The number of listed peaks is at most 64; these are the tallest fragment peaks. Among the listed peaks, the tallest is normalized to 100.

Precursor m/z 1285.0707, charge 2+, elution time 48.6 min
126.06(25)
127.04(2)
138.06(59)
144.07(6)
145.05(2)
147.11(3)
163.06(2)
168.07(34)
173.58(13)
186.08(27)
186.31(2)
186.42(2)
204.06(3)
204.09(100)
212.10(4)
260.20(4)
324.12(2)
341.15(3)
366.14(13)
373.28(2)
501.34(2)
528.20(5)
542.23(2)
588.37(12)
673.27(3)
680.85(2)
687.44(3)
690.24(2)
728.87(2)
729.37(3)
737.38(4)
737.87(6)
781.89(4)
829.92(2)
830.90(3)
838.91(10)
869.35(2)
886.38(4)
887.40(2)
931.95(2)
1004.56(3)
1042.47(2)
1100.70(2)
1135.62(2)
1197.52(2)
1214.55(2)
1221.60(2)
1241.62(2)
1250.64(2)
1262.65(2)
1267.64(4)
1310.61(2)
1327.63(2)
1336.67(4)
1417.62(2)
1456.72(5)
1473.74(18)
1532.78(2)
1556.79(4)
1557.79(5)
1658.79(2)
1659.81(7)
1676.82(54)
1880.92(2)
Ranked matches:
  NPESNMN[Glycan:HexNAc3Hex3]VSQIIK (fairly confident)
Mods: an N-glycan of composition HexNAc3Hex3 on N7
Precursor error: +0.4 ppm
Bonds covered: 10 of 12
Precursor neutral mass: 2568.127 Da
Explained peaks: 147.11: y(1) +K; 260.20: y(2) +I; 373.28: y(3) +I; 501.34: y(4) +Q; 588.37: y(5) +S; 687.44: y(6) +V; 1262.65: y(11); 212.10: b(2) +NP; 341.15: b(3) +E; 542.23: b(5) +SN; 673.27: b(6) +M; 886.38: b(8) +NV; 1214.55: b(11) +SQI; 1327.63: b(12) +I; 324.12: b(3)-NH3; 869.35: b(8)-NH3; 1197.52: b(11)-NH3; 1310.61: b(12)-NH3; 138.06: ox HexNAc fragment; 144.07: ox HexNAc fragment; 168.07: ox HexNAc-2H2O; 186.08: ox HexNAc-H2O; 204.09: ox HexNAc; 366.14: ox HexHexNAc; 528.20: ox Hex2HexNAc; 737.38: Y0 2+; 838.91: Y1 2+; 1473.74: Y0; 1676.82: Y1; 737.87: Y0 2+ iso1

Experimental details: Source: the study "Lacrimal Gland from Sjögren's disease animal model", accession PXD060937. The specimen is from Mus musculus. Recorded for this sample: material: lacrimal gland; strain: NOR/LtJ (NOD-derived); health: Sjögren's disease model (dry eye); time: 38 weeks of age; extract: urea lysate, S-Trap tryptic digest. Enzyme: trypsin. The mass spectrometer used was Orbitrap Fusion ETD, with HCD as the fragmentation method.